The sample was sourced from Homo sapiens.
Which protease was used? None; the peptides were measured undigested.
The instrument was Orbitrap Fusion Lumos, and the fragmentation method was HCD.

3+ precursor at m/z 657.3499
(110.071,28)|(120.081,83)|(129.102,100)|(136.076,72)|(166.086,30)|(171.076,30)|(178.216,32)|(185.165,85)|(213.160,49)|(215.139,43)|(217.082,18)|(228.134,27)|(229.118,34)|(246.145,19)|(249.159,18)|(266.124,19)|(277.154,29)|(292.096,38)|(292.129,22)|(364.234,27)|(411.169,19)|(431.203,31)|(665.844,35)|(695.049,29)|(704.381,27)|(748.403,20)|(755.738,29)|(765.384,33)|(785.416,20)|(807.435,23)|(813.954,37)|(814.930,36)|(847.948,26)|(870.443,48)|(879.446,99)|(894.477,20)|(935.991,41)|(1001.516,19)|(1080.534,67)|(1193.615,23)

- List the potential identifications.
  VLEVAQHLGESTVRTIAM[Oxidation] [99%]

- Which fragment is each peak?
  y7 = 807.435, y8 = 894.477, y10 = 1080.534, y11 = 1193.615, y12++ = 665.844, y14++ = 765.384, y15++ = 814.930, y16++ = 879.446, y17++ = 935.991, b2 = 213.160, y16-H2O++ = 870.443, a2 = 185.165, imm. H = 110.071

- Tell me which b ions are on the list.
  b2.

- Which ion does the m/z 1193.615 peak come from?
  The peak at m/z 1193.615 belongs to y11, i.e. the last 11 residues (LGESTVRTIAM), charge 1+.